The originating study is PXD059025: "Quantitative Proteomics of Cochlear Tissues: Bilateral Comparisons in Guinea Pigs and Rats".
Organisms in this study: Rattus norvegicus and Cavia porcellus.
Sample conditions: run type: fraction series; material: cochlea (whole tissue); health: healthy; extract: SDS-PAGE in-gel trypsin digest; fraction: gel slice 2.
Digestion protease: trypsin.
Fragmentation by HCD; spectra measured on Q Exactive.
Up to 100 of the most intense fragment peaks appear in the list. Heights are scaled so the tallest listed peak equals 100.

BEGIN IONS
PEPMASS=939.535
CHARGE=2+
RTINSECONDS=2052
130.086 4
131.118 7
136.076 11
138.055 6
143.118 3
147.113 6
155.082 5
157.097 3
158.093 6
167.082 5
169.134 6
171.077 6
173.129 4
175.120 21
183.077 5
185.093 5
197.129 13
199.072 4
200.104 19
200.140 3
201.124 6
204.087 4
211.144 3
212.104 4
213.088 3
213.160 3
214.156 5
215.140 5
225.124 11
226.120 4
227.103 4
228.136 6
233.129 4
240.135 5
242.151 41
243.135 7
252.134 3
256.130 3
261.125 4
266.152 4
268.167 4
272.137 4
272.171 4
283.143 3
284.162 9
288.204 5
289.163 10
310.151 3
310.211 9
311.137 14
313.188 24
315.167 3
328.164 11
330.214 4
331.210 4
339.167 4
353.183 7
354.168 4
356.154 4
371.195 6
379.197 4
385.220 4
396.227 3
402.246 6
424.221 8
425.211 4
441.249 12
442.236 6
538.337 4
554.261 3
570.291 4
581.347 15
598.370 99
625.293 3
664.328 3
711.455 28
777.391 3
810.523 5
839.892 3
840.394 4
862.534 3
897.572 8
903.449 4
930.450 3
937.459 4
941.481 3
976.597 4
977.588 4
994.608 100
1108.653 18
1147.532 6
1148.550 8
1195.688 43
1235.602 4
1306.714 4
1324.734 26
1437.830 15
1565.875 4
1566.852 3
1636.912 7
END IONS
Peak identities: 175.120 -> y1; 289.163 -> y2; 402.246 -> y3; 598.370 -> y5; 711.455 -> y6; 810.523 -> y7; 994.608 -> y9; 1108.653 -> y10; 1195.688 -> y11; 1324.734 -> y12; 1565.875 -> y14; 1636.912 -> y15; 242.151 -> b2; 313.188 -> b3; 441.249 -> b4; 158.093 -> y1-NH3; 272.137 -> y2-NH3; 385.220 -> y3-NH3; 581.347 -> y5-NH3; 976.597 -> y9-H2O; 977.588 -> y9-NH3; 1306.714 -> y12-H2O; 225.124 -> b2-NH3; 424.221 -> b4-NH3; 214.156 -> a2; 157.097 -> internal-PS-CO; 167.082 -> internal-PS-H2O; 169.134 -> internal-PV-CO; 185.093 -> internal-PS; 197.129 -> internal-PV; 200.104 -> internal-QA; 200.140 -> internal-IN-CO; 211.144 -> internal-IP; 212.104 -> internal-NP; 213.160 -> internal-VI; 215.140 -> internal-LE-CO; 228.136 -> internal-IN; 243.135 -> internal-LE; 266.152 -> internal-PSV-H2O; 284.162 -> internal-PSV; 328.164 -> internal-QAQ; 353.183 -> internal-QLE-H2O; 371.195 -> internal-QLE
Best hit: IQAQLESNPSVIPVINR (confidence 99%)
Monoisotopic mass: 1877.0371 Da
Share of listed intensity explained: 69%
Backbone bonds with an ion: 13 of 16
From protein: Aminopeptidase (ANPEP, H0UYQ6)
Neutral mass: 1877.055 Da